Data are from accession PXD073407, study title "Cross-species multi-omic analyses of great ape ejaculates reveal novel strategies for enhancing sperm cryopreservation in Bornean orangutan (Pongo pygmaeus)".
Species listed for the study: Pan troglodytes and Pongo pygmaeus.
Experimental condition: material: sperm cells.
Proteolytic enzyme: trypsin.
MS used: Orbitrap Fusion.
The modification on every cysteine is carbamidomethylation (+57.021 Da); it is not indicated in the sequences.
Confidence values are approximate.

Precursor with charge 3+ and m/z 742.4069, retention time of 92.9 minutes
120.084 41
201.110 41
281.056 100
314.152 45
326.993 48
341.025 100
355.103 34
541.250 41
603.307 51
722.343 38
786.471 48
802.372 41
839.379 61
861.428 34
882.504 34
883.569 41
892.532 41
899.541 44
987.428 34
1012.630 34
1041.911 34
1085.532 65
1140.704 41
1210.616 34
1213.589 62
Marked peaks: 786.47 y7, 899.54 y8, 1012.63 y9, 1140.70 y10, 839.38 b9, 1085.53 b11, 1213.59 b12
Interpretation: NPSPALGSDFVQLLSLLQTPK, 0.90
Modified residues: none
Formula: C101H165N25O31
Monoisotopic mass: 2224.2103 Da
Explained intensity: 30%
Bonds covered: 5 of 20
Observed mass: 2224.199 Da